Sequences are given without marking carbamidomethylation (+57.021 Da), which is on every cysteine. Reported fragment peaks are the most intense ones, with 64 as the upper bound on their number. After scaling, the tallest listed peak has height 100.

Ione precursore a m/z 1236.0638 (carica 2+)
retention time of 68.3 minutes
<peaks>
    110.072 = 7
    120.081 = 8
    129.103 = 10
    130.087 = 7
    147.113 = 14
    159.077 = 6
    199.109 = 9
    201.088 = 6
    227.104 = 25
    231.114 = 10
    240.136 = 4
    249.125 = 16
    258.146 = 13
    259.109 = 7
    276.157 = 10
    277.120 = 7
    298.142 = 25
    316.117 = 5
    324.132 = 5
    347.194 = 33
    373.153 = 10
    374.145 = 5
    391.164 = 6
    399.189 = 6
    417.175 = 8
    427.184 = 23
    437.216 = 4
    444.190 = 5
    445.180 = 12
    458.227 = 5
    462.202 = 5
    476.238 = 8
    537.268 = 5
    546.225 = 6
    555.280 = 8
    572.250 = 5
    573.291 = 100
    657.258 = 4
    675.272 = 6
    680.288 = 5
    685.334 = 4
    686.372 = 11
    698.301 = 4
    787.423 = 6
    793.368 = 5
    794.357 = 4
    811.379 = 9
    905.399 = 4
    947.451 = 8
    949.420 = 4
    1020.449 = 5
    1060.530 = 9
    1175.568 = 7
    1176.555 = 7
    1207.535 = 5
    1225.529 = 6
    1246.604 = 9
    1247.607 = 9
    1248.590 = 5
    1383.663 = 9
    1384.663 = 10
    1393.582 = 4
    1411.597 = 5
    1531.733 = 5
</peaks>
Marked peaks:
mz,ion
110.072,imm. H
120.081,imm. F
129.103,y(1)-18
130.087,y(1)-17
147.113,y(1)
199.109,int. PE-28
201.088,int. AE
227.104,int. PE
249.125,a(2)
258.146,y(2)-18
259.109,b(2)-18
276.157,y(2)
277.120,b(2)
298.142,int. PEA
324.132,int. HAD
347.194,y(3)
373.153,b(3)-18
391.164,b(3)
427.184,int. PEAE
437.216,int. HADL
444.190,b(4)-18
458.227,y(4)-18
462.202,b(4)
476.238,y(4)
555.280,y(5)-18
573.291,y(5)
675.272,b(6)-17
686.372,y(6)
787.423,y(7)
947.451,y(8)
1060.530,y(9)
1175.568,y(10)
1246.604,y(11)
1247.607,y(11)+i
1383.663,y(12)
1384.663,y(12)+i
1393.582,b(12)-17
Best match: EFNAETFTFHADLCTLPEAEK selected as M+1 (40%)

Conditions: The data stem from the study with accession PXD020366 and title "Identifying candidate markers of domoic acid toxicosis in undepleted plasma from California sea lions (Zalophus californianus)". Species sampled: Zalophus californianus. Re-analysis of undepleted plasma from California sea lions with or without chronic domoic acid toxicosis, to find candidate protein markers of the disease. 31 plasma samples (14 with toxicosis, 17 without) were analysed in randomized order by label-free shotgun proteomics, with a pooled sample as technical replicate. Recorded for this sample: material: plasma, undepleted. Proteolysis was carried out with trypsin. Instrument for these spectra: Orbitrap Fusion Lumos.